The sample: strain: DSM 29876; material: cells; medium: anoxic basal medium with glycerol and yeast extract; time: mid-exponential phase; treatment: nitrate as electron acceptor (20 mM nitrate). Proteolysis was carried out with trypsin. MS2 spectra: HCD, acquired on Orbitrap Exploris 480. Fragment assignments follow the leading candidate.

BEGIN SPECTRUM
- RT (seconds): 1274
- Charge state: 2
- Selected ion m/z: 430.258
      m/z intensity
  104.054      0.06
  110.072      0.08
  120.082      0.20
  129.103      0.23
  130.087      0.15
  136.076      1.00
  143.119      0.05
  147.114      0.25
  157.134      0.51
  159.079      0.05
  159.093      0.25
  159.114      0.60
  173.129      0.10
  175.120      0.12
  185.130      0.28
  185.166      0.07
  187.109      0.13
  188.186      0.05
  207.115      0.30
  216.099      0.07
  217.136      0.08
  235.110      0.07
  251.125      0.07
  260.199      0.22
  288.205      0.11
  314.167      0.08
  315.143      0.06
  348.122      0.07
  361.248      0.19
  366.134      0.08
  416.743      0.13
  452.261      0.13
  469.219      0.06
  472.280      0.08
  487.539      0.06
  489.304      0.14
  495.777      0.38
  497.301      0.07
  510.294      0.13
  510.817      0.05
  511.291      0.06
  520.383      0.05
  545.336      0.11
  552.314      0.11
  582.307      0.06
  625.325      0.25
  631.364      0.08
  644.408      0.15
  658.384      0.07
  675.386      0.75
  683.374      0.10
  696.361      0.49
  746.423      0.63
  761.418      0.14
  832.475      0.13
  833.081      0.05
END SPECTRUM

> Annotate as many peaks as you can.
y1 +K 147.114
y2 +I 260.199
y3 +T 361.248
y4 +Q 489.304
y5 +W 675.386
y6 +A 746.423
b2 +LA 185.130
y1-H2O 129.103
y1-NH3 130.087
y4-NH3 472.280
b5-H2O 582.307
a2 157.134
W immonium 159.093

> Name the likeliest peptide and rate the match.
{"LAWQTIK": "99%"}

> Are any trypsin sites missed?
No.

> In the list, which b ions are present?
b2.

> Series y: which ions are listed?
y1, y2, y3, y4, y5 and y6.

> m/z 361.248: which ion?
The peak at m/z 361.248 is the ion y3, which here means the last 3 residues (TIK), charge 1+.